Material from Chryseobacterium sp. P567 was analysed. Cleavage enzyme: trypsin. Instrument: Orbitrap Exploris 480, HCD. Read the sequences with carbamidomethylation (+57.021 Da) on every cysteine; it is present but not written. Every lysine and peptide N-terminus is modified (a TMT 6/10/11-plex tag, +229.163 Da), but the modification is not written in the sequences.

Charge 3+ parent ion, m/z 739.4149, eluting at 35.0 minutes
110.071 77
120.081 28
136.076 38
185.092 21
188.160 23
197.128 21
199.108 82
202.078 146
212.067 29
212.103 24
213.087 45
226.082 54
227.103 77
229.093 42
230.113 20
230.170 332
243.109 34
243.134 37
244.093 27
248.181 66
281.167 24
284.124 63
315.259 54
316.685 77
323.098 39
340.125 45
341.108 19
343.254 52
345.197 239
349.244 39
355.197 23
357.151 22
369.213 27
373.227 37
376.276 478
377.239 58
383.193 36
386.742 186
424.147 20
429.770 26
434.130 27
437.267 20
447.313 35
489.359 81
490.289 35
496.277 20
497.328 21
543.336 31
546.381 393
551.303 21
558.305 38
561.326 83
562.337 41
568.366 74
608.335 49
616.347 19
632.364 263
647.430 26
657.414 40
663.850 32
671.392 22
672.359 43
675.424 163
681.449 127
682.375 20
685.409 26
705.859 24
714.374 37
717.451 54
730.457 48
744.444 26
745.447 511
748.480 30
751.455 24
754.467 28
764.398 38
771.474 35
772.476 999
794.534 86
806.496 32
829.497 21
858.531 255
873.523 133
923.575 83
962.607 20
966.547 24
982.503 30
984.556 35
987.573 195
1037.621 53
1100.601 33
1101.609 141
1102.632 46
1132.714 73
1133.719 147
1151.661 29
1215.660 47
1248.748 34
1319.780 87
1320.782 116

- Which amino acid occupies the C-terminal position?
  Residue: lysine (K).

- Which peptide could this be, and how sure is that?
  IM(+15.99)AALLENNQTPEGIK
Assignment confidence: 99%
Other contenders: none found

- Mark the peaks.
  376.28: y1, 489.36: y2, 546.38: y3, 675.42: y4, 772.48: y5, 386.74: y5 2+, 873.52: y6, 437.27: y6 2+, 343.25: b1, 490.29: b2, 561.33: b3, 632.36: b4, 745.45: b5, 858.53: b6, 987.57: b7, 1101.61: b8, 1215.66: b9, 657.41: y4-H2O, 754.47: y5-H2O, 984.56: y7-NH3, 497.33: b3-CH4SO, 568.37: b4-CH4SO, 681.45: b5-CH4SO, 794.53: b6-CH4SO, 923.58: b7-CH4SO, 1037.62: b8-CH4SO, 1151.66: b9-CH4SO, 315.26: a1, 717.45: a5, 199.11: int(TP), 212.10: int(QT-H2O), 226.08: int(EN-H2O), 227.10: int(PE), 229.09: int(NN), 230.11: int(QT), 243.11: int(NQ), 243.13: int(LE), 244.09: int(EN), 284.12: int(PEG), 357.15: int(NNQ), 230.17: tag ion